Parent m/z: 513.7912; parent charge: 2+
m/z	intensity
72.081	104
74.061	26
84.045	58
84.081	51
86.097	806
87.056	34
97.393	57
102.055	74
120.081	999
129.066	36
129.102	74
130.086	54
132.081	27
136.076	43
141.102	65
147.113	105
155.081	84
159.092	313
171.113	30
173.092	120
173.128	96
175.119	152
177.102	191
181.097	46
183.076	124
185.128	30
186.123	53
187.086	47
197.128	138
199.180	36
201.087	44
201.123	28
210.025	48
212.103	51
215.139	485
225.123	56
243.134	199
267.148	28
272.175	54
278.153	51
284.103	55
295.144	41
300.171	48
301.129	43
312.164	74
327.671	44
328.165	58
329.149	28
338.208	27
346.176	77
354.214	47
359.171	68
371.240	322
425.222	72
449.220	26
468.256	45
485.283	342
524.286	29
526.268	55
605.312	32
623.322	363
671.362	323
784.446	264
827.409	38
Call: EILWNPVR 0.99
Theoretical neutral mass: 1025.5658 Da; Bond coverage: 5 of 7; Protein: Glutathione peroxidase (PLOB_00037097, A0ABN8P4Y5); Taxon: Porites lobata
Fragment annotation: 175.119 -> y1, 371.240 -> y3, 485.283 -> y4, 671.362 -> y5, 784.446 -> y6, 243.134 -> b2, 354.214 -> y3-NH3, 468.256 -> y4-NH3, 327.671 -> y5-NH3++, 225.123 -> b2-H2O, 338.208 -> b3-H2O, 524.286 -> b4-H2O, 102.055 -> a1, 215.139 -> a2, 197.128 -> PV internal, 212.103 -> NP internal, 272.175 -> LW-CO internal, 300.171 -> LW internal, 301.129 -> WN internal, 72.081 -> immonium V, 84.045 -> immonium E-H2O, 86.097 -> immonium L/I, 87.056 -> immonium N, 159.092 -> immonium W

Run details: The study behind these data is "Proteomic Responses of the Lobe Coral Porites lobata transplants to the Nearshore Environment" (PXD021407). The sample under study is from Porites lobata. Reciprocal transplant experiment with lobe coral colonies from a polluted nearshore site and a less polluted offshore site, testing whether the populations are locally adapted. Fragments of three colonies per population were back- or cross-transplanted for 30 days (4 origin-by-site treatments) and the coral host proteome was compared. Conditions of this sample: material: coral fragment; extract: host S9 post-mitochondrial protein fraction, tryptic digest. The protease here was trypsin. Mass spectrometer: Q Exactive. Fragmentation method: HCD.